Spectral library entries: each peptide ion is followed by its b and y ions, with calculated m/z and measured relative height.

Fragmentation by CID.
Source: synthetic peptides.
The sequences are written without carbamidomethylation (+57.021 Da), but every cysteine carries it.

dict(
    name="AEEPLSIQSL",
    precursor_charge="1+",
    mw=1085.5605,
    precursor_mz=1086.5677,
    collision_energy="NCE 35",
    ms2=[
    (757.445,1000,"y7"),
    (740.383,770,"b7"),
    (868.441,630,"b8"),
    (955.473,520,"b9"),
    (886.488,220,"y8"),
    (627.298,160,"b6"),
    (547.309,100,"y5"),
    (540.266,60,"b5"),
    (330.130,40,"b3"),
    (347.193,30,"y3"),
    (427.182,10,"b4")
]
)

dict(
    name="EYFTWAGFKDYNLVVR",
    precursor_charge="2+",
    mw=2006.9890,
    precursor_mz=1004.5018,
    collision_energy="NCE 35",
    ms2=[
    (1210.658,1000,"y10"),
    (1281.695,780,"y11"),
    (763.446,600,"y6"),
    (878.473,400,"y7"),
    (784.915,330,"y13^2"),
    (734.391,240,"y12^2"),
    (1153.636,230,"y9"),
    (1245.557,210,"b10"),
    (1467.774,210,"y12"),
    (858.449,170,"y14^2"),
    (939.981,100,"y15^2"),
    (641.351,80,"y11^2"),
    (1568.822,70,"y13"),
    (600.383,50,"y5"),
    (798.346,50,"b6"),
    (373.256,30,"y3"),
    (486.340,30,"y4"),
    (541.229,30,"b4"),
    (605.833,30,"y10^2"),
    (1833.885,30,"b15"),
    (440.182,20,"b3"),
    (727.309,20,"b5"),
    (855.367,20,"b7"),
    (1006.568,20,"y8"),
    (1408.621,20,"b11"),
    (1734.816,20,"b14"),
    (1635.748,10,"b13"),
    (1715.890,10,"y14")
]
)

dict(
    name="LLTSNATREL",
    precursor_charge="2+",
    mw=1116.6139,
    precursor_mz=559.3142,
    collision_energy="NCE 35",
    ms2=[
    (891.453,1000,"y8"),
    (493.767,876,"b9^2"),
    (518.293,383,"y4"),
    (857.484,370,"b8"),
    (790.405,296,"y7"),
    (446.230,259,"y8^2"),
    (227.175,247,"b2"),
    (589.330,247,"y5"),
    (703.373,247,"y6"),
    (417.246,185,"y3"),
    (986.527,161,"b9"),
    (328.223,111,"b3"),
    (502.772,111,"y9^2"),
    (600.335,99,"b6"),
    (529.298,86,"b5"),
    (261.145,62,"y2"),
    (429.246,62,"b8^2"),
    (415.255,49,"b4"),
    (701.383,37,"b7"),
    (1004.537,25,"y9"),
    (352.190,12,"y6^2")
]
)

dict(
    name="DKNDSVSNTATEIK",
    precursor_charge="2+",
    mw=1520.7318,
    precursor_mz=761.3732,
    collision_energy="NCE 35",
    ms2=[
    (863.447,1000,"y8"),
    (1049.547,570,"y10"),
    (1278.617,510,"y12"),
    (703.860,390,"y13^2"),
    (962.515,340,"y9"),
    (1164.574,320,"y11"),
    (1262.550,260,"b12"),
    (473.199,230,"b4"),
    (659.299,190,"b6"),
    (776.415,160,"y7"),
    (662.372,140,"y6"),
    (490.287,130,"y4"),
    (561.324,120,"y5"),
    (260.197,110,"y2"),
    (1375.634,110,"b13"),
    (1032.459,90,"b10"),
    (358.172,70,"b3"),
    (244.129,50,"b2"),
    (560.231,50,"b5"),
    (631.778,50,"b12^2"),
    (1133.507,50,"b11"),
    (389.239,40,"y3"),
    (525.277,40,"y10^2"),
    (746.332,40,"b7"),
    (860.374,40,"b8"),
    (961.422,30,"b9"),
    (688.320,10,"b13^2")
]
)

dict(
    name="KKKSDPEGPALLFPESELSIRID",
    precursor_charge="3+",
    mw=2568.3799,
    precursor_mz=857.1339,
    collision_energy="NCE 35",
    ms2=[
    (706.401,1000,"b13^2"),
    (1158.600,590,"y10"),
    (632.867,330,"b12^2"),
    (992.025,190,"y18^2"),
    (579.804,140,"y10^2"),
    (1305.668,140,"y11"),
    (984.028,120,"b18^2"),
    (653.338,110,"y11^2"),
    (587.351,100,"b5"),
    (932.505,90,"y8"),
    (1084.086,90,"b20^2"),
    (603.346,80,"y5"),
    (813.446,80,"b7"),
    (1411.794,80,"b13"),
    (716.430,70,"y6"),
    (927.486,70,"b17^2"),
    (819.448,60,"b15^2"),
    (1264.726,60,"b12"),
    (576.325,50,"b11^2"),
    (1027.544,50,"b19^2"),
    (403.230,40,"y3"),
    (845.473,40,"y7"),
    (1061.547,40,"y9"),
    (1418.753,40,"y12"),
    (516.314,30,"y4"),
    (684.404,30,"b6"),
    (754.927,30,"b14^2"),
    (766.422,30,"y13^2"),
    (1038.558,30,"b10"),
    (1162.136,30,"b21^2"),
    (870.468,20,"b8"),
    (878.978,20,"y16^2"),
    (1151.642,20,"b11"),
    (1157.102,20,"y21^2"),
    (519.783,10,"b10^2")
]
)

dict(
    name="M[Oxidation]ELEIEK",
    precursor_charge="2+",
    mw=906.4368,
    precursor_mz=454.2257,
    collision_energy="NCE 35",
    ms2=[
    (631.366,1000,"y5"),
    (518.282,450,"y4"),
    (632.296,390,"b5"),
    (277.085,280,"b2"),
    (390.169,270,"b3"),
    (389.239,240,"y3"),
    (519.212,240,"b4"),
    (276.155,180,"y2"),
    (761.339,170,"b6"),
    (760.409,130,"y6"),
    (147.113,80,"y1"),
    (259.645,80,"y4^2"),
    (316.187,20,"y5^2")
]
)

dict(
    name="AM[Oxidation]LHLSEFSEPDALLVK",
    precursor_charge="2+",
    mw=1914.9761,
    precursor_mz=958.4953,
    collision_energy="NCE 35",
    ms2=[
    (1334.684,1000,"y12"),
    (755.466,596,"y7"),
    (1118.609,468,"y10"),
    (1447.768,447,"y13"),
    (1161.525,426,"b10"),
    (792.917,298,"y14^2"),
    (971.541,277,"y9"),
    (582.307,255,"b5"),
    (945.450,255,"b8"),
    (1373.604,255,"b12"),
    (543.386,234,"y5"),
    (798.381,234,"b7"),
    (849.459,234,"y15^2"),
    (1247.652,234,"y11"),
    (779.366,213,"b14^2"),
    (469.223,170,"b4"),
    (884.509,170,"y8"),
    (722.824,149,"b13^2"),
    (835.908,128,"b15^2"),
    (885.443,128,"b16^2"),
    (1557.725,128,"b14"),
    (669.339,106,"b6"),
    (1670.809,106,"b15"),
    (1032.482,85,"b9"),
    (1769.878,85,"b16"),
    (359.265,64,"y3"),
    (687.306,64,"b12^2"),
    (922.977,64,"y16^2"),
    (1444.641,64,"b13"),
    (1584.827,64,"y14"),
    (472.349,43,"y4")
]
)